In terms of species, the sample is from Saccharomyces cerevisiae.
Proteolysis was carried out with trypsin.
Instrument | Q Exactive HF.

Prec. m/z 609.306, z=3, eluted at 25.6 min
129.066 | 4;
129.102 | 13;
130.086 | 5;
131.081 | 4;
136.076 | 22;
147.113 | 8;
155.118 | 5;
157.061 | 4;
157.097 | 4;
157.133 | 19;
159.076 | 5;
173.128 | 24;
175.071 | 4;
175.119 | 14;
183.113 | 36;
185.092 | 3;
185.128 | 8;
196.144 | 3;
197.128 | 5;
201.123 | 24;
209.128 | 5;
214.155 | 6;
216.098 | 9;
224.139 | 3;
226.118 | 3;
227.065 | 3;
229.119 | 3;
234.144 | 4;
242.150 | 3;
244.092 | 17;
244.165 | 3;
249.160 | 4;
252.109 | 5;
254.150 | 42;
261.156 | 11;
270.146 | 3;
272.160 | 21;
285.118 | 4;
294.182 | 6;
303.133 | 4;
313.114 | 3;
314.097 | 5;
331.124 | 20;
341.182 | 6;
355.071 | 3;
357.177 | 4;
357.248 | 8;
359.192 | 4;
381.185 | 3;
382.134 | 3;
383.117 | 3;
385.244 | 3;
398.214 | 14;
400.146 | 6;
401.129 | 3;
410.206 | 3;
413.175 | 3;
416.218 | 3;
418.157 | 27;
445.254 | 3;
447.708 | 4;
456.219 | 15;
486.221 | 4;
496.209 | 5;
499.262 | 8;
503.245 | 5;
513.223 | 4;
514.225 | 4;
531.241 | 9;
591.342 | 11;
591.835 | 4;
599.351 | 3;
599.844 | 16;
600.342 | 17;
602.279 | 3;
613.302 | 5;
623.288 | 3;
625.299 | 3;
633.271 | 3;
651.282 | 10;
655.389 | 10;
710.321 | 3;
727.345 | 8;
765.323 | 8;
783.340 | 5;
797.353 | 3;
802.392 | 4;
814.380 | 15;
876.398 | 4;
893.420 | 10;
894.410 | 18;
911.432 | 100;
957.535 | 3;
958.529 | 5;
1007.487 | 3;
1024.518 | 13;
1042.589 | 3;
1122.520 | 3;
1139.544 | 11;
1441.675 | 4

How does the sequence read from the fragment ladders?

Precursor at m/z 609.306 and 3+, hence neutral mass 1824.896 Da.

y series, read from the C-terminus, beginning at water plus a proton (19.018):
y1 147.113: +128.095 = K
y2 261.156: +114.043 = N
y3 398.214: +137.058 = H
y4 499.262: +101.048 = T
y5 613.302: +114.040 = N
y6 727.345: +114.043 = N
y7 814.380: +87.035 = S
y8 911.432: +97.052 = P
y9 1024.518: +113.086 = L/I
y10 1139.544: +115.026 = D
y 1441.675: +302.131 = an unresolved gap
From the last y ion up to MH+: 384.23 = an unresolved gap

b series, read from the N-terminus, beginning at a proton (1.007):
b2 201.123: +200.116 = a gap that fits L/I + S, or T + V (order open)
b3 272.160: +71.037 = A
b4 385.244: +113.084 = L/I
b 802.392: +417.148 = an unresolved gap

The steps fix {200.116}AL{302.131}DLPSNNTHNK, where a mass stands for residues that they leave open. L stands for leucine or isoleucine, which have the same mass.

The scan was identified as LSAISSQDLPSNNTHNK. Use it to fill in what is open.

The gap of 200.116 is LS, calculated 200.116.
The gap of 302.131 is SSQ, calculated 302.123.
The whole peptide comes to 1824.897 Da, against 1824.896 measured.

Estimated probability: 99%
Identified fragments:
y8 911.432
b3-H2O 254.150
b2-H2O 183.113
int. SSQD 418.157
a2 173.128
b2 201.123
b3 272.160
int. SQD 331.124
int. AI-CO 157.133
y8-NH3 894.410
int. QD 244.092
y7 814.380
y8^2+ 456.219
y3 398.214
y1-H2O 129.102
y9 1024.518
y10 1139.544
y2 261.156
int. PSNNTH 651.282
y8-H2O 893.420
int. SQ 216.098
a4 357.248
y6 727.345
int. AI 185.128
y4 499.262
y1 147.113
y5 613.302
int. HN 252.109
y1-NH3 130.086
int. SA 159.076
int. PSNNT 514.225
int. PS-CO 157.097
y13 1441.675
int. SS 175.071
y8-NH3^2+ 447.708
int. SAIS 359.192
int. QDL 357.177
b8 802.392
y2^2+ 131.081
int. SS-H2O 157.061
y7-NH3 797.353
int. PS 185.092
y9-NH3 1007.487
y10-NH3 1122.520
a3 244.165
int. PSNN 413.175
b4 385.244
int. SQD-H2O 313.114
y3-NH3 381.185
int. DL 229.119
y11-H2O^2+ 625.299
y6-NH3 710.321